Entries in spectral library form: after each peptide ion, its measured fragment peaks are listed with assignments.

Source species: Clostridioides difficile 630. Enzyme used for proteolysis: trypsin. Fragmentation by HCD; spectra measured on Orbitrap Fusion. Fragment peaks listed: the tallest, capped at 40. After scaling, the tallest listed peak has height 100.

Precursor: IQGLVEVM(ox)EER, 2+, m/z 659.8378
```
1188.5515[7.2] y10-NH3,
1141.5861[3.2] y10-CH4SO,
1124.5472[9.5],
1077.5240[46.9] y9,
1020.5029[8.1] y8,
1013.5275[100.0] y9-CH4SO,
1013.2802[3.0],
956.5047[10.8] y8-CH4SO,
927.4887[3.7],
907.4191[29.2] y7,
843.4229[36.3] y7-CH4SO,
808.3505[37.7] y6,
790.3445[3.5] y6-H2O,
744.3521[31.7] y6-CH4SO,
679.3055[13.2] y5,
615.3134[13.3] y5-CH4SO,
594.2911[8.8] y10-H2O^2,
580.2429[10.2] y4,
562.2884[6.1],
516.2434[4.4] y4-CH4SO,
433.2061[4.1] y3,
412.2560[4.4] b4,
384.2619[6.2] a4,
381.2135[5.6],
367.2355[3.2],
353.2177[8.2],
304.1614[11.4] y2,
299.1715[56.7] b3,
282.1453[5.2] b3-NH3,
281.1614[4.3] b3-H2O,
270.1814[3.9] internal-GLV,
242.1501[35.6] b2,
229.1175[3.3] internal-VE,
225.1233[19.0] b2-NH3,
214.1551[4.2] a2,
208.0971[7.3],
186.0871[7.7] internal-QG,
175.1193[11.4] y1,
173.4431[33.5],
173.4251[3.8]
```
Confidence: 99%

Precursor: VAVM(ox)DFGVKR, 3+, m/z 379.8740
```
868.4365[19.3] y7,
804.4368[73.9] y7-CH4SO,
778.4157[5.7],
777.4020[6.0],
731.3872[7.5],
721.4000[88.5] y6,
704.3768[8.9] y6-NH3,
606.3719[100.0] y5,
589.3448[10.8] y5-NH3,
459.3036[87.5] y4,
452.2551[9.6],
442.2781[8.5] y4-NH3,
434.7189[15.9] y7^2,
410.1364[6.2] internal-M(ox)DF,
402.7206[22.2] y7-CH4SO^2,
402.2840[12.0] y3,
362.1378[11.1] internal-VM(ox)D,
320.1230[9.3] internal-DFG,
318.1460[6.7] internal-AVM(ox),
303.6902[26.5] y5^2,
303.2138[20.5] y2,
286.1866[17.9] y2-NH3,
283.1749[27.2],
263.0991[5.8],
263.0699[23.2] internal-M(ox)D,
250.0858[7.7],
248.1133[12.4],
247.1116[6.4] internal-VM(ox),
235.1064[9.1],
232.0763[12.7],
217.0629[8.2],
199.0710[9.8],
183.1120[10.7],
175.1187[69.0] y1,
173.4402[56.8],
171.1127[46.8] b2,
166.0861[52.3],
155.1172[6.0],
147.1122[6.9],
144.1205[11.2]
```
Confidence: 99%

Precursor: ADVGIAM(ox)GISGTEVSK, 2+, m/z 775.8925
```
1265.6488[13.3] y13,
1201.6418[19.8] y13-CH4SO,
1095.5295[54.7] y11,
1031.5383[80.0] y11-CH4SO,
1024.4866[31.8] y10,
961.5076[14.4],
960.4926[33.0] y10-CH4SO,
877.4639[77.4] y9,
858.4208[12.5],
709.3505[10.4],
707.3597[100.0] y7,
645.8269[13.0],
645.3357[13.7],
620.3269[26.5] y6,
462.2554[18.8] y4,
456.2454[17.0] b5,
428.2516[25.0] a5,
414.1965[10.8],
411.2252[12.2],
389.1841[10.3] internal-GIAM(ox),
357.1779[13.4],
354.2014[12.4],
343.1603[90.9] b4,
333.2136[22.6] y3,
318.1473[10.4] internal-M(ox)GI,
315.1658[17.9] a4,
300.1189[18.7],
286.1370[22.2] b3,
272.1236[23.1] internal-DVG,
270.1806[12.8] internal-VGI,
255.1338[15.8],
244.0930[14.6],
242.1491[14.2] internal-GIA,
234.1447[52.2] y2,
219.0794[12.7] internal-AM(ox),
187.0705[16.0] b2,
173.4496[39.9],
173.4304[60.3],
171.1122[13.7] internal-GI,
147.1122[13.2] y1
```
Confidence: 99%

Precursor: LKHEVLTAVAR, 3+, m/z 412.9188
```
711.4544[9.2] y7-H2O,
630.3924[19.0] y6,
607.3604[14.2] b5,
553.3012[10.3],
522.2705[10.1],
517.3084[100.0] y5,
508.2882[20.6] b4,
491.2636[8.6] b4-NH3,
476.2776[15.7],
423.1969[9.8],
416.2613[94.8] y4,
378.7089[18.0],
366.1770[19.5] internal-HEV,
348.1642[18.6] internal-HEV-H2O,
345.2244[56.3] y3,
328.1973[10.7] y3-NH3,
290.1849[21.8],
289.1627[10.9],
288.6793[10.5],
267.1089[34.7] internal-HE,
249.1588[10.3],
246.1563[29.7] y2,
244.1650[12.6],
239.1130[11.2] internal-HE-CO,
231.1239[15.8],
229.1302[31.2] y2-NH3,
215.1385[9.6] internal-LT,
210.1328[15.3],
204.1342[12.7],
186.1235[9.4],
183.1132[8.9],
175.1190[70.6] y1,
173.4505[24.6],
173.4314[50.8],
173.0913[18.3] internal-TA,
171.1123[11.4] internal-AV,
158.0919[14.4] y1-NH3,
157.1331[8.9],
147.1126[18.5],
145.0966[12.8] internal-TA-CO
```
Confidence: 99%

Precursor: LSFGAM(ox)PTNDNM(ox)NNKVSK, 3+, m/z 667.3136
```
1377.6411[48.6] y12,
1361.6180[10.8] y12-NH3 isotope,
1360.6077[10.7] y12-NH3,
1313.6460[36.0] y12-CH4SO,
1296.6255[15.8],
1179.5416[12.0] y10,
1115.5594[13.4],
1065.4951[13.0] y9,
950.4750[14.5] y8,
868.3986[11.2],
836.4178[14.4] y7,
826.8769[12.1] y15^2,
794.8723[16.3] y15-CH4SO^2,
762.8546[20.1] y13^2,
730.8427[22.5] y13-CH4SO^2,
721.8375[10.7],
698.8464[11.1],
689.3215[100.0] y12^2,
680.8123[29.4] y12-NH3^2,
657.3286[55.9] y12-CH4SO^2,
590.2762[12.4] y10^2,
428.1780[22.9] internal-PTND,
423.1662[29.9] internal-FGAM(ox),
363.1653[15.6] internal-SFGA,
359.0272[15.0],
333.2123[28.7] y3,
292.1281[24.5] internal-SFG,
276.1339[58.2] internal-FGA,
276.1010[24.1] internal-GAM(ox),
235.1069[10.7] internal-SF,
234.1449[61.7] y2,
216.1337[12.9] y2-H2O,
207.1142[23.7] internal-SF-CO,
205.0973[34.4] internal-FG,
202.0536[11.6],
201.1233[39.5] b2,
173.4403[75.6],
173.1286[49.9] a2,
171.1124[12.4],
147.1124[15.8] y1
```
Confidence: 99%